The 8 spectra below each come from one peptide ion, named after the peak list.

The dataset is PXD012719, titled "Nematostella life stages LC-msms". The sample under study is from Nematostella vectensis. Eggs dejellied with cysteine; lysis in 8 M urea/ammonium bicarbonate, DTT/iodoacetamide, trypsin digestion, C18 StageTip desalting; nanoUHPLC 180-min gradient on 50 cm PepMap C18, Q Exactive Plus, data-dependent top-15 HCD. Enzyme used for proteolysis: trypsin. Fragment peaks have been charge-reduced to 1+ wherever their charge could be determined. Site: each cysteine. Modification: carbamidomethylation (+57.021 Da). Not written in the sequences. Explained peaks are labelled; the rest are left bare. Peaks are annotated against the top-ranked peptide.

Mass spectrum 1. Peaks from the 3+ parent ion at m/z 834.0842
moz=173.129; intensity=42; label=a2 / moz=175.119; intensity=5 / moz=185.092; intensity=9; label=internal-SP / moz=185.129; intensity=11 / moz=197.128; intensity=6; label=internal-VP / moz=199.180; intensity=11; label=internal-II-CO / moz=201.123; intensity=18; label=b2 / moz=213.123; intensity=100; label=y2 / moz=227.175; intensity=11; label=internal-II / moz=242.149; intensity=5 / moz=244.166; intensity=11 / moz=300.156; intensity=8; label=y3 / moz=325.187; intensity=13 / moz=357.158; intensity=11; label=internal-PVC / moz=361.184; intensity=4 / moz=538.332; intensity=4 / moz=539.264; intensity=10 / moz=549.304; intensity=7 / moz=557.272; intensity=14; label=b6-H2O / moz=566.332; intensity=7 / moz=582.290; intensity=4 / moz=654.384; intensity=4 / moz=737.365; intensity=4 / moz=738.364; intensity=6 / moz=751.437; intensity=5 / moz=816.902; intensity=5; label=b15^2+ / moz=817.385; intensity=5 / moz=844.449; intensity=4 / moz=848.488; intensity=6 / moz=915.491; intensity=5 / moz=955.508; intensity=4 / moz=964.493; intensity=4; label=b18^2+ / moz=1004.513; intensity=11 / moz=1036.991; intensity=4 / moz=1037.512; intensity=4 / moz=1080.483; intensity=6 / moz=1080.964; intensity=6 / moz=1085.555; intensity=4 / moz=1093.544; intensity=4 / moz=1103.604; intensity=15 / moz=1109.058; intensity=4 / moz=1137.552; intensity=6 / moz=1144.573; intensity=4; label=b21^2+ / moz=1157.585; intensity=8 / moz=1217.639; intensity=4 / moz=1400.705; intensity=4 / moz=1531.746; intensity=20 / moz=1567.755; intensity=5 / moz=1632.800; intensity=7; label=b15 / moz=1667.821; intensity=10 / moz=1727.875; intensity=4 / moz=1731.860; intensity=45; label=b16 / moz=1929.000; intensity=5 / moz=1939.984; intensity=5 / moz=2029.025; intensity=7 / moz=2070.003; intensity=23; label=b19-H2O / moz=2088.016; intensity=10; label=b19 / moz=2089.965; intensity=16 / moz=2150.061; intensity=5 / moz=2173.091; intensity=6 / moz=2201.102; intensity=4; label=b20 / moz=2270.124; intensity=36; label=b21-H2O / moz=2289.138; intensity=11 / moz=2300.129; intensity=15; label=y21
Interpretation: TVMGSVSDFIIHHAHVPVCISPP [0.90]

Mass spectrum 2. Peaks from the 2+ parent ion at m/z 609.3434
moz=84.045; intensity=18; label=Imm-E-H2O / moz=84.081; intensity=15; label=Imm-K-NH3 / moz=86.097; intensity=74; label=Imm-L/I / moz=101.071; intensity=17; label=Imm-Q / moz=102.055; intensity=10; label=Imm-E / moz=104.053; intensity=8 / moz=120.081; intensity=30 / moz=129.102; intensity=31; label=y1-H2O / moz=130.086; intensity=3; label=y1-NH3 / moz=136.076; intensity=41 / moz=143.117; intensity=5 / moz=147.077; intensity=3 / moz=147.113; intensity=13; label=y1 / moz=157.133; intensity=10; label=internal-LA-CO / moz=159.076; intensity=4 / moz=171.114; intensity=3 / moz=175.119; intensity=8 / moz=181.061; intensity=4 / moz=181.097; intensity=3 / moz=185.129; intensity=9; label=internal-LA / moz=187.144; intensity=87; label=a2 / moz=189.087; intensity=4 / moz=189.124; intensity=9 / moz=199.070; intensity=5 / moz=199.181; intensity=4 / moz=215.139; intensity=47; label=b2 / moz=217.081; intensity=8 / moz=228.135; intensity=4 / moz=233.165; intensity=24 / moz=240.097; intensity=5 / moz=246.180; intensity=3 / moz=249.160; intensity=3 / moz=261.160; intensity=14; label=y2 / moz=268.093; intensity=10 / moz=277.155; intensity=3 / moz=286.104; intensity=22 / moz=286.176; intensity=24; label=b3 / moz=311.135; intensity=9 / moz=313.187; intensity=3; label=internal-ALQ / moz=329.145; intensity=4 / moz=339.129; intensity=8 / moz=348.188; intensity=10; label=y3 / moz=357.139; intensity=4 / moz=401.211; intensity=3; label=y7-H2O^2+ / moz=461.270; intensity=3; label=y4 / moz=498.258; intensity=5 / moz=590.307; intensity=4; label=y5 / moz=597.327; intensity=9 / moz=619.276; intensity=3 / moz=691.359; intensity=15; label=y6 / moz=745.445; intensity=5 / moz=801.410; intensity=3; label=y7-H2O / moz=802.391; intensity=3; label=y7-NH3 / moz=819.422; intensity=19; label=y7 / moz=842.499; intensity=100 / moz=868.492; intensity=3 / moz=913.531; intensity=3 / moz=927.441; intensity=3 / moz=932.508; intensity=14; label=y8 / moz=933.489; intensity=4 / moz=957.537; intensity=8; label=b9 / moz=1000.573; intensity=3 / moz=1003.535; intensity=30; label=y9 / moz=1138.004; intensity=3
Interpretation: TLALQTELSNK [0.99]

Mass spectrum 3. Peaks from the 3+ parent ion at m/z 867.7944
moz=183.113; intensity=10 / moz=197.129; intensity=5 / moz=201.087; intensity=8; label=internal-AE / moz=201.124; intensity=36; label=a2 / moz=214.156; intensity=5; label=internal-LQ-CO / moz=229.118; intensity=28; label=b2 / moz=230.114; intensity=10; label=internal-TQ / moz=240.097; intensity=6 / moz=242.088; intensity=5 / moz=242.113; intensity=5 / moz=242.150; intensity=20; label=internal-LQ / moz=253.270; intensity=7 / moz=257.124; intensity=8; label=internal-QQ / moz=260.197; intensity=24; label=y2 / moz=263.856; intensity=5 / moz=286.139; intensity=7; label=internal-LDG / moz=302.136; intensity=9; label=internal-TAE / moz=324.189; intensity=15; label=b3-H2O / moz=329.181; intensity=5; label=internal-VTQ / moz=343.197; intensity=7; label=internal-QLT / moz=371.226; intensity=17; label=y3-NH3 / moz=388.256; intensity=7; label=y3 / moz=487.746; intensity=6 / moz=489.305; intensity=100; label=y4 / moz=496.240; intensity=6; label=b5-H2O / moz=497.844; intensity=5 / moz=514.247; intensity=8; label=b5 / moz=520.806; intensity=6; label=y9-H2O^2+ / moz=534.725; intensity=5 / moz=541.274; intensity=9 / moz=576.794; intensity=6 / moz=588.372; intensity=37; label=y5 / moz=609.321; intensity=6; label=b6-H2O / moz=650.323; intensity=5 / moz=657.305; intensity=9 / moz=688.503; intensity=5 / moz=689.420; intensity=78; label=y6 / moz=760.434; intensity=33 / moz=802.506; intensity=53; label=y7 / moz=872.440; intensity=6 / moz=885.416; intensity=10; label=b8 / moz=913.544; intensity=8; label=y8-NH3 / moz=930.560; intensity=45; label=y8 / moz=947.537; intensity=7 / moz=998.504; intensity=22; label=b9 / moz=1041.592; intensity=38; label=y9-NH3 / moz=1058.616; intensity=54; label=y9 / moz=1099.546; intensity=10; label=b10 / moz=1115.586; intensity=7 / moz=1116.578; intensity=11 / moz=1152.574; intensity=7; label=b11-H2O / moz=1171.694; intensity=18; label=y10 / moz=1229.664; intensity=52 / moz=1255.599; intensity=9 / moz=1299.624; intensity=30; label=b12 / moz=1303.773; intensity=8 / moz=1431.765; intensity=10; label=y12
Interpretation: EVLDGLEELTAEMLQQLTVTQIK [0.99]

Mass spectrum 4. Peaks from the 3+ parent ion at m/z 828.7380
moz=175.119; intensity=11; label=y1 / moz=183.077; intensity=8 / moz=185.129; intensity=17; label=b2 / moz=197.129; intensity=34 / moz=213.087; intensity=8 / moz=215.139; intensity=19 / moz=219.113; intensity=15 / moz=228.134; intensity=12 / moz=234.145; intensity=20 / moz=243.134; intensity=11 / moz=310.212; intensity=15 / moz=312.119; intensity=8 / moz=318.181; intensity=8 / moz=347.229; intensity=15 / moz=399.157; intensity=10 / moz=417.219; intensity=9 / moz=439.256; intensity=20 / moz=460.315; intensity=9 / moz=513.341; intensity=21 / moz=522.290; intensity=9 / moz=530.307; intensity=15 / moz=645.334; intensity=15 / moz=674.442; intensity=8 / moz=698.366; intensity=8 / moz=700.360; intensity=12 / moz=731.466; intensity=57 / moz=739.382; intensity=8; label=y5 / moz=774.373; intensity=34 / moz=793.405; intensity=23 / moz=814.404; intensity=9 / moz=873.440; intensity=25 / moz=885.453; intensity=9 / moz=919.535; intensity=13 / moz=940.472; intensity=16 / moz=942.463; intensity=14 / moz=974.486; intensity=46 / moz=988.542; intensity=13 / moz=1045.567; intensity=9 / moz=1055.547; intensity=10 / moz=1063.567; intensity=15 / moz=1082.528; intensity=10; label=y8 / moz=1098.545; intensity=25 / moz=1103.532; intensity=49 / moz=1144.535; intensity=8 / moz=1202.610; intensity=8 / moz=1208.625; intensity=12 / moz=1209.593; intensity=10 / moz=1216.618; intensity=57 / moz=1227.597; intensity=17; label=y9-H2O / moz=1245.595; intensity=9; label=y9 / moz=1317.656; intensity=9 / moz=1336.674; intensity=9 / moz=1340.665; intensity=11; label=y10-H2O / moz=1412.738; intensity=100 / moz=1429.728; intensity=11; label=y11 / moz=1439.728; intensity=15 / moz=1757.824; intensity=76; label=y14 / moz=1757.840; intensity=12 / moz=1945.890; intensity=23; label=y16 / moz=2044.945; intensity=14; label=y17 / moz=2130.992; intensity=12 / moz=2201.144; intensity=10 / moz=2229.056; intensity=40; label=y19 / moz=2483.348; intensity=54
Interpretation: IAAPSVGMPCAALYEVDKSWYR [0.90]

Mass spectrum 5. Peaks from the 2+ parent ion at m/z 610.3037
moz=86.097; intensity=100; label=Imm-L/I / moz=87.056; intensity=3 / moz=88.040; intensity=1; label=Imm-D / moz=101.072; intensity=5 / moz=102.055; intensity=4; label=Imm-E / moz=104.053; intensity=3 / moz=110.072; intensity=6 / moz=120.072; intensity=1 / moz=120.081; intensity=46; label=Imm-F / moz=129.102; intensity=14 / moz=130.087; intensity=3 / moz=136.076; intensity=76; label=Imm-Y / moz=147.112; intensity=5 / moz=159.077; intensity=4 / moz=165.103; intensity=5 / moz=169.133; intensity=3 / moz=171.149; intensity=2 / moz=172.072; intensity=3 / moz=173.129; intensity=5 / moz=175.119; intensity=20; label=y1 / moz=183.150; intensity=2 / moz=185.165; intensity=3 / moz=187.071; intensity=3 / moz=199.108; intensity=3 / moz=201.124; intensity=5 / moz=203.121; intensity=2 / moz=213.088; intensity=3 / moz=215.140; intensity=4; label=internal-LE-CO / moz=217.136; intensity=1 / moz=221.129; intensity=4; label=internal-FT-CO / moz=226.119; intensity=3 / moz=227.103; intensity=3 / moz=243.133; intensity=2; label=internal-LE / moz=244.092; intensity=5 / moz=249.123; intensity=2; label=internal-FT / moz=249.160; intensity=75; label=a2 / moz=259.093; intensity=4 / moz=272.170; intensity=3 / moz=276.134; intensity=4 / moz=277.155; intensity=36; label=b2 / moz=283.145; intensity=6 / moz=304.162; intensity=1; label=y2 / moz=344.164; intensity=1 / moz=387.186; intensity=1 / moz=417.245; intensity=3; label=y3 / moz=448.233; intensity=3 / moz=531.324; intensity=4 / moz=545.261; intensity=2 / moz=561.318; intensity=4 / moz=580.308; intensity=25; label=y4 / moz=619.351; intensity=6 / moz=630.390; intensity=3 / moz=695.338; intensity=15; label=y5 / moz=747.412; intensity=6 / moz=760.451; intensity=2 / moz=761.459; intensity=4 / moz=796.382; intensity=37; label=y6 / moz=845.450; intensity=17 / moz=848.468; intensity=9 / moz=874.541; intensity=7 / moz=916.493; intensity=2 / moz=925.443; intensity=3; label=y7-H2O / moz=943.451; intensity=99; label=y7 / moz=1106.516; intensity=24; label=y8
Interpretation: IYFTDYLER [0.99]

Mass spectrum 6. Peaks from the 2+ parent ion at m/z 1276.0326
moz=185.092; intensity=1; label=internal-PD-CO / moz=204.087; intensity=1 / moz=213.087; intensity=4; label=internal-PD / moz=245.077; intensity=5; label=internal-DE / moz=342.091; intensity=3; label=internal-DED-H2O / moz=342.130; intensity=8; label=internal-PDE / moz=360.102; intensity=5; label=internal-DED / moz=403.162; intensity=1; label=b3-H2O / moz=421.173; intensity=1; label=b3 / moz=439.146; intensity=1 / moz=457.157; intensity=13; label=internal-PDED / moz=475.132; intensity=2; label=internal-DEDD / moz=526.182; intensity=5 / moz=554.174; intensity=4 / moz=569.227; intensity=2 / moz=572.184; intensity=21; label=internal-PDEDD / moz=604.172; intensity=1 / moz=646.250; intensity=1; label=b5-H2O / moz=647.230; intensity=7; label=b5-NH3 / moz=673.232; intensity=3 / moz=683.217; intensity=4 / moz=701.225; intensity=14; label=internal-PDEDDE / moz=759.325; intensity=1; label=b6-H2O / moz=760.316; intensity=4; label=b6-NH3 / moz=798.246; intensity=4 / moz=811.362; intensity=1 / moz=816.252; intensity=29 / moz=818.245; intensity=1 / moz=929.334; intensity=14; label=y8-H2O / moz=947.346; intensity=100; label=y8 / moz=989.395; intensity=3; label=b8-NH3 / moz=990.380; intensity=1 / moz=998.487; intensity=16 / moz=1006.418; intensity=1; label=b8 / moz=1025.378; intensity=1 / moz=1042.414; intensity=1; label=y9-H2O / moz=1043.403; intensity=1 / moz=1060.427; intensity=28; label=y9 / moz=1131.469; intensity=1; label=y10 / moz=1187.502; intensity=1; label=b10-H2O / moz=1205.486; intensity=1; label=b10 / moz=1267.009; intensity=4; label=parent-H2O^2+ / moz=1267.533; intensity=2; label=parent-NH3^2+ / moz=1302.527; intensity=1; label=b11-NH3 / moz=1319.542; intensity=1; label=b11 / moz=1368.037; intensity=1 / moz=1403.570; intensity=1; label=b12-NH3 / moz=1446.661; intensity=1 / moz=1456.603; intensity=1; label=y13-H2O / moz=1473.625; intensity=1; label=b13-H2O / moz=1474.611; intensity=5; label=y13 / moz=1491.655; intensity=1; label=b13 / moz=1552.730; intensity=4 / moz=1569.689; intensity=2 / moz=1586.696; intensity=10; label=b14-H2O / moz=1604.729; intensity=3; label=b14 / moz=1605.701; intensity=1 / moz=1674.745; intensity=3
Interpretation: QYEQDLNDAQNTALPDEDDEDL [0.90]

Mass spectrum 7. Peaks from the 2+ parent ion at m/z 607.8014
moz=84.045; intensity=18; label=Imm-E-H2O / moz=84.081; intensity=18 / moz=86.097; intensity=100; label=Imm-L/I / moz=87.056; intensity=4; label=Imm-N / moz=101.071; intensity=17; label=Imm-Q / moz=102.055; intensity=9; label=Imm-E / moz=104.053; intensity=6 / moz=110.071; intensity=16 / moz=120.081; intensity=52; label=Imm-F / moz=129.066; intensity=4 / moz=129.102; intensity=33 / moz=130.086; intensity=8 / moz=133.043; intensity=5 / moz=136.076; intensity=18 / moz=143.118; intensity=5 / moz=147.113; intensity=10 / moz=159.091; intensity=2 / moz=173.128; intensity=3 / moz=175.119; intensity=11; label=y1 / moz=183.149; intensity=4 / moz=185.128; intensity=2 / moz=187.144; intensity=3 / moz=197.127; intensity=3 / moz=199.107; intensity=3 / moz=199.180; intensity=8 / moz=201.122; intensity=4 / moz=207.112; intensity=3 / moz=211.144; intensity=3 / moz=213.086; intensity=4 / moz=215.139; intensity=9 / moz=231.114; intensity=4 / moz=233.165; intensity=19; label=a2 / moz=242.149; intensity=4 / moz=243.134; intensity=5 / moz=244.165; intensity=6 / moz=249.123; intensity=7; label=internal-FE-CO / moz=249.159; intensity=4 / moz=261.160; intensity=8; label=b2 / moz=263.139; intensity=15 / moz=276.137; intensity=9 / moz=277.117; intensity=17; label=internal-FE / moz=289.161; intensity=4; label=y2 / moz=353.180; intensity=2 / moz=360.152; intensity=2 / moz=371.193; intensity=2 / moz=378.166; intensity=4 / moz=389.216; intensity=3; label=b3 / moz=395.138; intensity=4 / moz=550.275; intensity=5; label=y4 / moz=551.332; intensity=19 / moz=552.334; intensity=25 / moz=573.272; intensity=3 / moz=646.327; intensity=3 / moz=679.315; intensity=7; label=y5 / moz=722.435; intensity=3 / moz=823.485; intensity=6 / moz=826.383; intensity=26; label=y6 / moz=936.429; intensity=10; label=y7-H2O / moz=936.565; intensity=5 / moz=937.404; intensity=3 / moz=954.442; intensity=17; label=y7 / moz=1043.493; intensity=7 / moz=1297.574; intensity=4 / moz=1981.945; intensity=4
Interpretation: IFQFENFNR [0.99]

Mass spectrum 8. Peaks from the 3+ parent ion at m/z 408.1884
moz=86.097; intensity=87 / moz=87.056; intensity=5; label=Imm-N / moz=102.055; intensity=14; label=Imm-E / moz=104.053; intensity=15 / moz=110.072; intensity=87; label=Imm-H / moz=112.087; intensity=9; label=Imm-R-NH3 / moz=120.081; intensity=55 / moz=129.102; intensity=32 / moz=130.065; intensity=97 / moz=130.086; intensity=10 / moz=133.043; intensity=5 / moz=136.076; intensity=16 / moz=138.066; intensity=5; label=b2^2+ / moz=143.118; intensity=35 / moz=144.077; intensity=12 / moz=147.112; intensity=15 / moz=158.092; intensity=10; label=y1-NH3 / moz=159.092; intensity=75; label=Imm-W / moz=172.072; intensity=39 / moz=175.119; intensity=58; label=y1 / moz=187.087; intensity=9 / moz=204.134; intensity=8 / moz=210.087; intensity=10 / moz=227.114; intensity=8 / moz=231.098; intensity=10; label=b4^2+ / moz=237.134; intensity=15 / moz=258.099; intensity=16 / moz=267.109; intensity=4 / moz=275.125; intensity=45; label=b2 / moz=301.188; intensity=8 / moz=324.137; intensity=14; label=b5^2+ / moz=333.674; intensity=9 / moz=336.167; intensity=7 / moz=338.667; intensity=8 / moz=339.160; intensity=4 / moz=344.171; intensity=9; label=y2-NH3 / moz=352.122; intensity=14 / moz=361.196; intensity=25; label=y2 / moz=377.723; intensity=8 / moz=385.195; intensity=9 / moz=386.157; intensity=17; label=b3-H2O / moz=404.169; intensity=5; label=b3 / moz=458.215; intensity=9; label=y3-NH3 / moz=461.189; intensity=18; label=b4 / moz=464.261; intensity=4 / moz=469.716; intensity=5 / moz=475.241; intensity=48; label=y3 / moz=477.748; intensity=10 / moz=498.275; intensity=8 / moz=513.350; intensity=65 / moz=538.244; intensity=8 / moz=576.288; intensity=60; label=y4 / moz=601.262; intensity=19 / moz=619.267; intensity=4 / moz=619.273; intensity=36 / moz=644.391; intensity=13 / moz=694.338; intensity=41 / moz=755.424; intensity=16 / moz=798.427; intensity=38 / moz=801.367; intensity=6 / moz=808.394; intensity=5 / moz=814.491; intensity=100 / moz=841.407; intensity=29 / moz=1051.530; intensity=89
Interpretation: HHEGWTNWR [0.99]